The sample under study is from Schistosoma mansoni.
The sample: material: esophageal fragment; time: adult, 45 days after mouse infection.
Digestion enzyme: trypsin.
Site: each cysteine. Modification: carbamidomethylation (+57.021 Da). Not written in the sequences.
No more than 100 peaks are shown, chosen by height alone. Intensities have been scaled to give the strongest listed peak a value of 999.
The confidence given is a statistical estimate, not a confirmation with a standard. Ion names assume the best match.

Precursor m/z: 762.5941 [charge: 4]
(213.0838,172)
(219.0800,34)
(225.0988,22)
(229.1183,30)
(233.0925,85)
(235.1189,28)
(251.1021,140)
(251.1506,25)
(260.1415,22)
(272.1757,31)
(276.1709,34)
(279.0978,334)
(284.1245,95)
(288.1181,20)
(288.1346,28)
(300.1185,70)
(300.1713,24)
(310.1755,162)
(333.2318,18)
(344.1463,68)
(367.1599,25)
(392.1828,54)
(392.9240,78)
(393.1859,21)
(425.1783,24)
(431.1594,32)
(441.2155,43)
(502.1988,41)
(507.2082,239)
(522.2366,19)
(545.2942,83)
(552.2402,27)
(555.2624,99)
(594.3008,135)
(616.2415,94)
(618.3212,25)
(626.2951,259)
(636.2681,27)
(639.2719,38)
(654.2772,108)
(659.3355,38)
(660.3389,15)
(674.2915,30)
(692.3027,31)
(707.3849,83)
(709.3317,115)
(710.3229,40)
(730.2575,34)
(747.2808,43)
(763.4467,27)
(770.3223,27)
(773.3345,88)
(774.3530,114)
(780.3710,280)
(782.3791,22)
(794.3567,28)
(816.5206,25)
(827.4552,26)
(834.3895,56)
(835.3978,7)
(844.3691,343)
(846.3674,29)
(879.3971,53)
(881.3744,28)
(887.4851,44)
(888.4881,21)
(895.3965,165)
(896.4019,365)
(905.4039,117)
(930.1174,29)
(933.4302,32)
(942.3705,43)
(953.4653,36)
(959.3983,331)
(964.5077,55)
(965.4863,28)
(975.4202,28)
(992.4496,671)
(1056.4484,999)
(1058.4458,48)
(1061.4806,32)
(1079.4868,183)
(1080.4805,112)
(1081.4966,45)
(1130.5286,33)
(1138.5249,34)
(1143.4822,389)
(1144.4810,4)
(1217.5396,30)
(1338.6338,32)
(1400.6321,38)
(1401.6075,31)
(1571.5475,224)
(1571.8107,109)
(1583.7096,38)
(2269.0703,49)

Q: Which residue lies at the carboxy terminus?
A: Lysine, i.e. K.

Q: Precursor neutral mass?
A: The m/z less the proton mass (1.00728), all multiplied by 4, is 3046.347 Da.

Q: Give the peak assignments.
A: 1056.4484 is y9 | 992.4496 is y9-CH4SO | 1143.4822 is y10 | 896.4019 is b7 | 844.3691 is y7 | 279.0978 is b2 | 959.3983 is y8 | 780.3710 is y7-CH4SO | 626.2951 is y5 | 507.2082 is b4 | 1079.4868 is y10-CH4SO | 895.3965 is y8-CH4SO | 310.1755 is y2 | 251.1021 is a2 | 709.3317 is b12^2+ | 654.2772 is b5 | 555.2624 is y4 | 284.1245 is internal-PDA | 616.2415 is internal-PDAM[+15.9949]AN | 773.3345 is y6 | 300.1185 is internal-SPD | 344.1463 is internal-DLD | 392.1828 is b3 | 879.3971 is b7-NH3 | 441.2155 is y3 | 942.3705 is y8-NH3 | 502.1988 is internal-PDAM[+15.9949]A | 1400.6321 is b12-NH3 | 219.0800 is internal-AM[+15.9949] | 276.1709 is internal-FK | 1130.5286 is b9 | 431.1594 is internal-PDAM[+15.9949] | 272.1757 is internal-WL-CO | 229.1183 is internal-DL | 288.1346 is internal-TW | 235.1189 is internal-PH | 794.3567 is b14-H2O^2+ | 636.2681 is b5-H2O | 425.1783 is internal-HSAE | 300.1713 is internal-WL | 260.1415 is internal-TW-CO | 782.3791 is b6 | 225.0988 is internal-HS | 393.1859 is internal-PHSA | 288.1181 is internal-SAE | 1144.4810 is y10 13C

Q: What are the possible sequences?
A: YDLDFKNPHSAESTWLSPDAM[+15.9949]ANMYK
Chance of being right: 99%